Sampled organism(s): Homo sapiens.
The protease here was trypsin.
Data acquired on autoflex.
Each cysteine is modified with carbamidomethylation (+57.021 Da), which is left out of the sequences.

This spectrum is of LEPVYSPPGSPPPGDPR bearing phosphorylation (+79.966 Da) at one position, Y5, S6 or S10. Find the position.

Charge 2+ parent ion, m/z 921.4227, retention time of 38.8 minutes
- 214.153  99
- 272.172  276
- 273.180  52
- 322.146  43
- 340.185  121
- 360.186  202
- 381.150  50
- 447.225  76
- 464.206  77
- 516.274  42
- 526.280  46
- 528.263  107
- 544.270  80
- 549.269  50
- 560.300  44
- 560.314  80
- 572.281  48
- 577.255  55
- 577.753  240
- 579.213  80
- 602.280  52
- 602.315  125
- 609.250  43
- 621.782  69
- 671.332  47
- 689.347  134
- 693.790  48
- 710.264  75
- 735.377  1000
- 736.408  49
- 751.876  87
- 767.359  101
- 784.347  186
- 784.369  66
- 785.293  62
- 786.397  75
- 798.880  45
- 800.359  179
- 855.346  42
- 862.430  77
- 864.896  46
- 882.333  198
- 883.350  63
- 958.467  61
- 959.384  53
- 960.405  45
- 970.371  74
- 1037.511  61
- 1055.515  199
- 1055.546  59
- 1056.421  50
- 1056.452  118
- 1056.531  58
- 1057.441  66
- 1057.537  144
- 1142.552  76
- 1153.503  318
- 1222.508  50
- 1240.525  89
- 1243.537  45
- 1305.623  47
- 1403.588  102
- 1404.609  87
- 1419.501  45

When tested against b6 at 689.347, y10 at 1056.452 and y11 at 1153.503, the placement at S10 holds and the placement at S6 does not. Agreement with b5 at 602.315, b6 at 689.347 and y11 at 1153.503 is found for S10 but not for Y5. So it is S10: LEPVYSPPGS(ph)PPPGDPR.

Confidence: almost certain
Marked peaks: 272.172 y2, 735.377 y7, 959.384 y9, 1056.452 y10, 1153.503 y11, 577.255 y11 2+, 1240.525 y12, 1403.588 y13, 800.359 y15 2+, 864.896 y16 2+, 340.185 b3, 602.315 b5, 689.347 b6, 786.397 b7, 958.467 y10-H3PO4, 1055.515 y11-H3PO4, 528.263 y11-H3PO4 2+, 1142.552 y12-H3PO4, 1222.508 y12-H2O, 1305.623 y13-H3PO4, 693.790 y13-NH3 2+, 671.332 b6-H2O, 544.270 int(PVYSP)